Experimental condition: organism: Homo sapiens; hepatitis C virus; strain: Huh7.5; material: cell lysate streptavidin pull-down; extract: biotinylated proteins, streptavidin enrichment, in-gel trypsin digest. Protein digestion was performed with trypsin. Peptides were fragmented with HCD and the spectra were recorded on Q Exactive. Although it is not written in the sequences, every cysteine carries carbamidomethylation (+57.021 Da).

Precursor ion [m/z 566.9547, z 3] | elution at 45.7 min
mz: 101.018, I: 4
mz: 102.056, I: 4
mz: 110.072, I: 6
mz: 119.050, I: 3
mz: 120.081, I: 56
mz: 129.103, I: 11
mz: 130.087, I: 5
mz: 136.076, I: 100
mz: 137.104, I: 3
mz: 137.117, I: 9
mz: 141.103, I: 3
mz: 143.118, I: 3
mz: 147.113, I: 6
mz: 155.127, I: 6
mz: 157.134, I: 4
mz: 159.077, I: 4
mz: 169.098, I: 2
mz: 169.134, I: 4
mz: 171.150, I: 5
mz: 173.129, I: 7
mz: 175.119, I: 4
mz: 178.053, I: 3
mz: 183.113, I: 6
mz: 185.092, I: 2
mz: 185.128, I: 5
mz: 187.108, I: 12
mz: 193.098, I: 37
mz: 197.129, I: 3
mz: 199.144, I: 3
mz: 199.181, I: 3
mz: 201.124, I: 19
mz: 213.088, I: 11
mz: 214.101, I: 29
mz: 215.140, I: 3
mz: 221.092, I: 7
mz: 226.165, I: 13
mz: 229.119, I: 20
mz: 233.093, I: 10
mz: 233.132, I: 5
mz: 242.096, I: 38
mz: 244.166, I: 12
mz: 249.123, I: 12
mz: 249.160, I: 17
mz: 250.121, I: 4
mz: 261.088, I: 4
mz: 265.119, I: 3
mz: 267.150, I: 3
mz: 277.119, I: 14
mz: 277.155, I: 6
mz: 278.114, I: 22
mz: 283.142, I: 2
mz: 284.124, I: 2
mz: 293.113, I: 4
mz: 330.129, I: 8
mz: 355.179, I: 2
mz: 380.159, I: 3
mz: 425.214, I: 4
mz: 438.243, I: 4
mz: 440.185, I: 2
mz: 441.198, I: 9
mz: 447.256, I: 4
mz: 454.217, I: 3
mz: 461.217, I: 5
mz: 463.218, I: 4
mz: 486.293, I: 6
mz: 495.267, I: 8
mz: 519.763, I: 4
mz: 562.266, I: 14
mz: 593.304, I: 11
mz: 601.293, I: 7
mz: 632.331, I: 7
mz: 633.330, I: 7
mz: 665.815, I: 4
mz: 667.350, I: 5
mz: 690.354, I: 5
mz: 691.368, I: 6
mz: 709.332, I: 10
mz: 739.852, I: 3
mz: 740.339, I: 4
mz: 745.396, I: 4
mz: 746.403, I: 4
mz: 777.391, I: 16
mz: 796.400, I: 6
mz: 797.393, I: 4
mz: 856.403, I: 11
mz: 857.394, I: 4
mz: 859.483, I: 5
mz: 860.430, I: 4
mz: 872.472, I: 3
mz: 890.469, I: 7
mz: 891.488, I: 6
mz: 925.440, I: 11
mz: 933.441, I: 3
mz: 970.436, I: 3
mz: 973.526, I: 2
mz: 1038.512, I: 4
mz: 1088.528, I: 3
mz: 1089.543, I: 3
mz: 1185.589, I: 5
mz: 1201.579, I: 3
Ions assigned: [(155.127, "y(1) +K[+8.0142]"), (226.165, "y(2) +A"), (438.243, "y(4) +PD"), (495.267, "y(5) +G"), (632.331, "y(6) +H"), (745.396, "y(7) +I"), (860.430, "y(8) +D"), (973.526, "y(9) +I"), (1088.528, "y(10) +D"), (1185.589, "y(11) +P"), (593.304, "y(11)++"), (229.119, "b(2) +ID"), (137.117, "y(1)-H2O"), (201.124, "a(2)"), (110.072, "imm. H")]
Call: IDVDAPDIDIHGPDAK[+8.0142], probability 0.90
Elemental formula: C67[13C]6H115N17[15N]2O27 | Monoisotopic mass: 1697.8352 Da | Bond coverage: 11 of 15 | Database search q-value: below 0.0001 | From protein: Neuroblast differentiation-associated protein AHNAK (AHNAK, Q09666) | Residues: 3260-3275 | Neutral mass: 1697.842 Da | Order not fixed by the main ion series: I1-D2, V3-A5, P13-D14